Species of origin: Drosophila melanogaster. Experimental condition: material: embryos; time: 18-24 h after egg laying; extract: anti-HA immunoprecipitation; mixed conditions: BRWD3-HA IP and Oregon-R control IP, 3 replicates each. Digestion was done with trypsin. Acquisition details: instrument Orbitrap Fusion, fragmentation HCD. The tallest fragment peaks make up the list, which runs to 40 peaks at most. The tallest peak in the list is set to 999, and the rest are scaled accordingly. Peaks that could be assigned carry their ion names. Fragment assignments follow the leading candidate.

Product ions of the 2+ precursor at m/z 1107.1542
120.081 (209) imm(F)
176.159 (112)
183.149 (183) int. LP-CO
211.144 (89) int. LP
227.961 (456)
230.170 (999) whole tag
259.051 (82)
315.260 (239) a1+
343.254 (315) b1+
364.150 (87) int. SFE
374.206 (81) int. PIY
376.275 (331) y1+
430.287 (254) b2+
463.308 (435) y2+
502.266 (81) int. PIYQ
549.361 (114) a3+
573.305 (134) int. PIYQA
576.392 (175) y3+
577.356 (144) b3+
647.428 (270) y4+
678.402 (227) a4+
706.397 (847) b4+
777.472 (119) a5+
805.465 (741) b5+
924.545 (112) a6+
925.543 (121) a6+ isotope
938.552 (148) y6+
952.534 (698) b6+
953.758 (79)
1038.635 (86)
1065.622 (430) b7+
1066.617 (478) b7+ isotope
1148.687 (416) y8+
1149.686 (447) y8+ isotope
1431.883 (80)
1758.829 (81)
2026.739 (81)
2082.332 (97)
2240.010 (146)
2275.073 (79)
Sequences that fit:
* (+229.16)-ISFEVFLPIYQAISK(+229.16): confident
Modifications: a TMT 6/10/11-plex tag on the N-terminus and a TMT 6/10/11-plex tag on K15; Formula: C102[13C]8H171N19[15N]2O26; Mass error: +1.1 ppm; Backbone bonds with an ion: 12 of 14; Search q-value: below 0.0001; Species: Drosophila melanogaster; Observed mass: 2212.294 Da